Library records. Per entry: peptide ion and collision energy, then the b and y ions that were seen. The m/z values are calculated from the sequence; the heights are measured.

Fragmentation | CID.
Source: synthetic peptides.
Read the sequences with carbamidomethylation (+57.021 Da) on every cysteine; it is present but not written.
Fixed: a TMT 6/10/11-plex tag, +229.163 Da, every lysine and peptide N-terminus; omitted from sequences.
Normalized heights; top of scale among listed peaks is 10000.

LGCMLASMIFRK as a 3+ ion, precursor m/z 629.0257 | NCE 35
mz=188.642 I=200 ion=y1^2
mz=340.226 I=200 ion=y3^2
mz=343.254 I=1400 ion=b1
mz=376.276 I=3000 ion=y1
mz=396.768 I=200 ion=y4^2
mz=400.276 I=700 ion=b2
mz=462.289 I=400 ion=y5^2
mz=505.805 I=500 ion=y6^2
mz=532.377 I=600 ion=y2
mz=541.323 I=600 ion=y7^2
mz=560.306 I=1400 ion=b3
mz=597.865 I=1200 ion=y8^2
mz=663.385 I=2400 ion=y9^2
mz=679.445 I=500 ion=y3
mz=691.347 I=3000 ion=b4
mz=743.401 I=1899 ion=y10^2
mz=755.401 I=2000 ion=b11^2
mz=771.911 I=10000 ion=y11^2
mz=792.529 I=400 ion=y4
mz=804.431 I=1400 ion=b5
mz=875.468 I=1300 ion=b6
mz=923.570 I=300 ion=y5
mz=962.500 I=1600 ion=b7
mz=1010.602 I=600 ion=y6
mz=1081.639 I=700 ion=y7
mz=1093.541 I=1200 ion=b8
mz=1194.723 I=200 ion=y8
mz=1206.625 I=500 ion=b9
mz=1325.764 I=200 ion=y9
mz=1353.693 I=200 ion=b10

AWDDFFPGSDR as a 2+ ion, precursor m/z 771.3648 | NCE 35
mz=301.207 I=1100 ion=b1
mz=339.664 I=100 ion=y6^2
mz=377.178 I=100 ion=y3
mz=434.199 I=100 ion=y4
mz=487.287 I=700 ion=b2
mz=531.252 I=2100 ion=y5
mz=602.314 I=6899 ion=b3
mz=678.321 I=800 ion=y6
mz=717.341 I=10000 ion=b4
mz=825.389 I=9800 ion=y7
mz=864.409 I=1600 ion=b5
mz=940.416 I=6201 ion=y8
mz=1011.477 I=4299 ion=b6
mz=1055.443 I=1100 ion=y9
mz=1165.552 I=400 ion=b8
mz=1241.522 I=1600 ion=y10
mz=1252.584 I=200 ion=b9
mz=1367.611 I=2600 ion=b10

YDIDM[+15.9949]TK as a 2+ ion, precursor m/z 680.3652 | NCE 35
mz=376.276 I=1250 ion=y1
mz=508.260 I=6250 ion=b2
mz=621.345 I=1250 ion=b3
mz=624.359 I=5000 ion=y3
mz=736.371 I=10000 ion=b4
mz=852.470 I=2500 ion=y5

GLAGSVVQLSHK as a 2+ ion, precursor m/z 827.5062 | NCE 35
mz=287.192 I=2222 ion=b1
mz=376.276 I=7778 ion=y1
mz=400.276 I=4443 ion=b2
mz=471.313 I=3333 ion=b3
mz=513.335 I=5557 ion=y2
mz=528.334 I=2222 ion=b4
mz=600.367 I=10000 ion=y3
mz=615.366 I=5557 ion=b5
mz=684.414 I=1111 ion=y11^2
mz=713.451 I=6665 ion=y4
mz=714.435 I=8887 ion=b6
mz=813.503 I=6665 ion=b7
mz=841.509 I=2222 ion=y5
mz=940.578 I=7778 ion=y6
mz=941.562 I=10000 ion=b8
mz=1039.646 I=3333 ion=y7
mz=1054.646 I=5557 ion=b9
mz=1126.678 I=2222 ion=y8
mz=1141.678 I=4443 ion=b10
mz=1183.700 I=5557 ion=y9
mz=1254.737 I=4443 ion=y10
mz=1278.737 I=2222 ion=b11

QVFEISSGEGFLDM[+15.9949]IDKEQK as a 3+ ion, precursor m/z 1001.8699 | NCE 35
mz=358.229 I=1111 ion=b1
mz=376.276 I=2222 ion=y1
mz=457.297 I=1111 ion=b2
mz=495.821 I=10000 ion=y4^2
mz=504.334 I=1111 ion=y2
mz=633.377 I=1111 ion=y3
mz=683.394 I=4443 ion=y7^2
mz=733.408 I=3333 ion=b4
mz=846.492 I=4443 ion=b5
mz=870.984 I=1111 ion=y10^2
mz=899.495 I=3333 ion=y11^2
mz=933.524 I=2222 ion=b6
mz=990.635 I=2222 ion=y4
mz=992.527 I=2222 ion=y13^2
mz=1079.559 I=1111 ion=y15^2
mz=1105.662 I=2222 ion=y5
mz=1136.101 I=1111 ion=y16^2
mz=1200.622 I=1111 ion=y17^2
mz=1206.620 I=2222 ion=b9
mz=1274.156 I=3333 ion=y18^2
mz=1314.667 I=1111 ion=b19^2
mz=1638.821 I=3333 ion=b13

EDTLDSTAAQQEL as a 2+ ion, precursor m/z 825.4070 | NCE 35
mz=261.145 I=156 ion=y2
mz=359.213 I=312 ion=b1
mz=389.203 I=1406 ion=y3
mz=474.240 I=312 ion=b2
mz=517.262 I=1250 ion=y4
mz=575.287 I=469 ion=b3
mz=588.299 I=2344 ion=y5
mz=659.336 I=1406 ion=y6
mz=688.371 I=2187 ion=b4
mz=760.384 I=10000 ion=y7
mz=803.398 I=3593 ion=b5
mz=847.416 I=781 ion=y8
mz=890.430 I=1250 ion=b6
mz=962.443 I=1250 ion=y9
mz=991.478 I=2967 ion=b7
mz=1062.515 I=5625 ion=b8
mz=1075.527 I=312 ion=y10
mz=1133.552 I=5469 ion=b9
mz=1176.574 I=312 ion=y11
mz=1261.611 I=4218 ion=b10
mz=1291.601 I=156 ion=y12
mz=1389.670 I=1250 ion=b11

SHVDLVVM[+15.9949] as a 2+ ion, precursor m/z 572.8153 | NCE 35
mz=166.053 I=500 ion=y1
mz=265.122 I=3201 ion=y2
mz=334.682 I=600 ion=b4^2
mz=364.190 I=600 ion=y3
mz=391.224 I=3101 ion=b5^2
mz=414.718 I=400 ion=y7^2
mz=440.758 I=10000 ion=b6^2
mz=454.261 I=200 ion=b2
mz=477.274 I=200 ion=y4
mz=490.292 I=4900 ion=b7^2
mz=553.330 I=400 ion=b3
mz=592.301 I=100 ion=y5
mz=668.357 I=700 ion=b4
mz=781.441 I=1700 ion=b5
mz=880.509 I=6899 ion=b6
mz=979.577 I=2500 ion=b7

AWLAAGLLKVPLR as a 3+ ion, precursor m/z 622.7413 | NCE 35
mz=175.119 I=200 ion=y1
mz=301.207 I=1700 ion=b1
mz=385.256 I=2000 ion=y3
mz=421.295 I=400 ion=y5^2
mz=477.837 I=1100 ion=y6^2
mz=484.324 I=1300 ion=y4
mz=487.287 I=1700 ion=b2
mz=534.379 I=600 ion=y7^2
mz=562.889 I=1400 ion=y8^2
mz=598.408 I=900 ion=y9^2
mz=600.371 I=2300 ion=b3
mz=633.927 I=2000 ion=y10^2
mz=671.408 I=2000 ion=b4
mz=690.469 I=3000 ion=y11^2
mz=691.950 I=10000 ion=b9^2
mz=741.484 I=9399 ion=b10^2
mz=742.445 I=2700 ion=b5
mz=783.508 I=6802 ion=y12^2
mz=790.010 I=400 ion=b11^2
mz=799.466 I=2500 ion=b6
mz=841.582 I=1600 ion=y5
mz=846.552 I=2900 ion=b12^2
mz=912.550 I=1200 ion=b7
mz=954.666 I=1000 ion=y6
mz=1025.635 I=500 ion=b8
mz=1067.750 I=200 ion=y7
mz=1124.772 I=700 ion=y8
mz=1195.809 I=400 ion=y9
mz=1266.846 I=500 ion=y10
mz=1379.930 I=100 ion=y11

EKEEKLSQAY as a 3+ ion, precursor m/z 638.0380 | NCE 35
mz=253.118 I=625 ion=y2
mz=359.213 I=3749 ion=b1
mz=423.260 I=7498 ion=b3^2
mz=487.782 I=10000 ion=b4^2
mz=666.411 I=5625 ion=b5^2
mz=716.471 I=1250 ion=b2
mz=722.953 I=4375 ion=b6^2
mz=766.469 I=5000 ion=b7^2
mz=777.451 I=8124 ion=y9^2
mz=830.498 I=8749 ion=b8^2
mz=845.513 I=625 ion=b3
mz=866.016 I=5000 ion=b9^2
mz=938.551 I=3124 ion=y6
mz=974.556 I=625 ion=b4
mz=1067.593 I=2500 ion=y7
mz=1196.636 I=625 ion=y8

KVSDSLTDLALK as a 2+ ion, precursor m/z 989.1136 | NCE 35
mz=376.276 I=1899 ion=y1
mz=489.360 I=1801 ion=y2
mz=544.839 I=100 ion=b6^2
mz=560.397 I=1400 ion=y3
mz=587.428 I=2400 ion=b1
mz=595.363 I=100 ion=b7^2
mz=652.877 I=2100 ion=b8^2
mz=673.481 I=7100 ion=y4
mz=686.497 I=1000 ion=b2
mz=709.419 I=1000 ion=b9^2
mz=744.937 I=1300 ion=b10^2
mz=773.529 I=400 ion=b3
mz=788.508 I=800 ion=y5
mz=801.479 I=400 ion=b11^2
mz=888.555 I=10000 ion=b4
mz=889.556 I=3000 ion=y6
mz=1002.640 I=300 ion=y7
mz=1088.672 I=1000 ion=b6
mz=1089.672 I=7798 ion=y8
mz=1189.719 I=500 ion=b7
mz=1204.699 I=400 ion=y9
mz=1291.731 I=1600 ion=y10
mz=1304.746 I=7500 ion=b8
mz=1390.799 I=1600 ion=y11
mz=1417.830 I=1300 ion=b9
mz=1488.867 I=1899 ion=b10
mz=1601.951 I=1700 ion=b11

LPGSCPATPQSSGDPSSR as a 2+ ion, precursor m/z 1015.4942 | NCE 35
mz=343.254 I=1700 ion=b1
mz=446.236 I=10000 ion=y4
mz=497.328 I=100 ion=b3
mz=584.361 I=400 ion=b4
mz=618.284 I=100 ion=y6
mz=705.316 I=200 ion=y7
mz=744.391 I=1100 ion=b5
mz=792.348 I=300 ion=y8
mz=841.444 I=200 ion=b6
mz=844.371 I=3799 ion=y17^2
mz=912.481 I=700 ion=b7
mz=1017.460 I=400 ion=y10
mz=1118.507 I=600 ion=y11
mz=1189.544 I=200 ion=y12
mz=1238.640 I=300 ion=b10
mz=1286.597 I=1899 ion=y13
mz=1325.672 I=100 ion=b11
mz=1412.704 I=200 ion=b12
mz=1446.628 I=300 ion=y14
mz=1469.726 I=100 ion=b13
mz=1533.660 I=200 ion=y15
mz=1584.753 I=8599 ion=b14
mz=1590.681 I=200 ion=y16
mz=1687.734 I=5298 ion=y17
mz=1855.869 I=100 ion=b17

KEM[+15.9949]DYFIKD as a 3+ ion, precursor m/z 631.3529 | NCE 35
mz=294.218 I=600 ion=b1^2
mz=358.739 I=1801 ion=b2^2
mz=376.231 I=200 ion=y4^2
mz=432.257 I=300 ion=b3^2
mz=457.763 I=10000 ion=y5^2
mz=489.770 I=5098 ion=b4^2
mz=491.303 I=2200 ion=y2
mz=515.276 I=200 ion=y6^2
mz=571.302 I=1700 ion=b5^2
mz=587.428 I=6201 ion=b1
mz=588.794 I=300 ion=y7^2
mz=604.387 I=5200 ion=y3
mz=644.836 I=1600 ion=b6^2
mz=701.378 I=1200 ion=b7^2
mz=716.471 I=200 ion=b2
mz=751.455 I=2000 ion=y4
mz=914.518 I=7300 ion=y5
mz=978.533 I=200 ion=b4
mz=1029.545 I=400 ion=y6
mz=1176.581 I=200 ion=y7

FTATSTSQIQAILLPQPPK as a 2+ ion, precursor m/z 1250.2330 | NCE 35
mz=376.276 I=1801 ion=y1
mz=377.239 I=300 ion=b1
mz=473.328 I=800 ion=y2
mz=478.286 I=200 ion=b2
mz=549.323 I=200 ion=b3
mz=570.381 I=7402 ion=y3
mz=650.371 I=400 ion=b4
mz=698.440 I=300 ion=y4
mz=737.403 I=200 ion=b5
mz=795.493 I=10000 ion=y5
mz=838.451 I=400 ion=b6
mz=882.035 I=300 ion=y14^2
mz=908.577 I=2900 ion=y6
mz=925.483 I=300 ion=b7
mz=1011.593 I=100 ion=y17^2
mz=1021.661 I=2400 ion=y7
mz=1053.541 I=1100 ion=b8
mz=1134.745 I=900 ion=y8
mz=1166.625 I=2100 ion=b9
mz=1205.782 I=1200 ion=y9
mz=1294.684 I=1300 ion=b10
mz=1333.840 I=600 ion=y10
mz=1365.721 I=2300 ion=b11
mz=1446.925 I=400 ion=y11
mz=1478.805 I=4700 ion=b12
mz=1574.983 I=300 ion=y12
mz=1591.889 I=5200 ion=b13
mz=1662.015 I=200 ion=y13
mz=1704.973 I=9702 ion=b14
mz=1763.063 I=100 ion=y14
mz=1802.026 I=200 ion=b15
mz=1930.085 I=1600 ion=b16